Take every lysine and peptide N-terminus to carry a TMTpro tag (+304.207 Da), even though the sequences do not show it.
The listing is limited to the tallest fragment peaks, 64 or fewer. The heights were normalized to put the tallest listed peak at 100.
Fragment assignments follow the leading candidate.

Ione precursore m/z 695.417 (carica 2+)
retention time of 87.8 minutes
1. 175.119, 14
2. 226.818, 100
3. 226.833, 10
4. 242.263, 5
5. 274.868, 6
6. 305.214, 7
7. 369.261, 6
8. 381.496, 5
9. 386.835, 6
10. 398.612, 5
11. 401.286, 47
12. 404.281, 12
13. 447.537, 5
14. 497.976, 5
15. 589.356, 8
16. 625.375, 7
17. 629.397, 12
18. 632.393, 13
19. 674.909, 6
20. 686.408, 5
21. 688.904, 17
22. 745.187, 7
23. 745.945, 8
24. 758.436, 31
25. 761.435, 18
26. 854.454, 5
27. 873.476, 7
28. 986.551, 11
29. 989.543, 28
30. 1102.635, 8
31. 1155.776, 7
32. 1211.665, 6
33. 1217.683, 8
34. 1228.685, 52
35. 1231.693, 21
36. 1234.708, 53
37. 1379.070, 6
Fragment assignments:
- 175.119: y1
- 401.286: y3
- 629.397: y5
- 758.436: y6
- 873.476: y7
- 986.551: y8
- 404.281: b1
- 632.393: b3
- 761.435: b4
- 989.543: b6
- 1102.635: b7
- 686.408: parent-H2O++
- 305.214: intact tag
Sequences that fit:
1. VLDQ[Deamidated]LDLLR [very strong]
Modifications: deamidation on Q4 | Theoretical neutral mass: 1388.8200 Da | Intensity explained: 37% | Cleavages seen: 7 of 8 | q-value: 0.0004 | Protein match: Cell shape-determining protein MreB (mreB, Q6MR84) | Location: 350-358 | Organism: Bdellovibrio bacteriovorus

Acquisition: Proteins were proteolysed with trypsin. What were the spectra measured on? Orbitrap Fusion Lumos.